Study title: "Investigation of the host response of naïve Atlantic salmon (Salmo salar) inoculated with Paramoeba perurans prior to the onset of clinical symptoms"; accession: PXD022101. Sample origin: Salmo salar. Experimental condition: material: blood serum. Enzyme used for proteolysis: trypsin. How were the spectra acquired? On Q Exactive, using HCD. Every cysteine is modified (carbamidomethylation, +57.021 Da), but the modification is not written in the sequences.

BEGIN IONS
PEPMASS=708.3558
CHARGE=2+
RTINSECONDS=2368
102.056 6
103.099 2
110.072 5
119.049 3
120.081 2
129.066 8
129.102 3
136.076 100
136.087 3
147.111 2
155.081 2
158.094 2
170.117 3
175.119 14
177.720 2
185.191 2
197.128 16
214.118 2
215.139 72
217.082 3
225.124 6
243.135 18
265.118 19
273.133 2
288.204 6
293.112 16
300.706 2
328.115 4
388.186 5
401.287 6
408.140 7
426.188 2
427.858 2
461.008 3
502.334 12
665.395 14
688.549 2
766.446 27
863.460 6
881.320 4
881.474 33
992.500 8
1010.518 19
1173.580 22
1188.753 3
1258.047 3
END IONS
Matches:
  EIYEDTYTLLR	almost certain, 99%
Mods: none
Elemental formula: C64H98N14O22
Monoisotopic mass: 1414.6980 Da
Protein match: Complement component C9 (c9, A0A1S3LT49)
Precursor neutral mass: 1414.697 Da
Order not shown by the fragments: E1-I2
Peaks accounted for: a1 (102.056), immonium Y (136.076), y1-NH3 (158.094), y1 (175.119), a2 (215.139), int. DT (217.082), b2-H2O (225.124), b2 (243.135), int. TY (265.118), y2 (288.204), int. YE (293.112), b3-H2O (388.186), y3 (401.287), int. YED (408.140), y4 (502.334), y5 (665.395), y6 (766.446), y7-H2O (863.460), y7 (881.474), y8-H2O (992.500), y8 (1010.518), y9 (1173.580)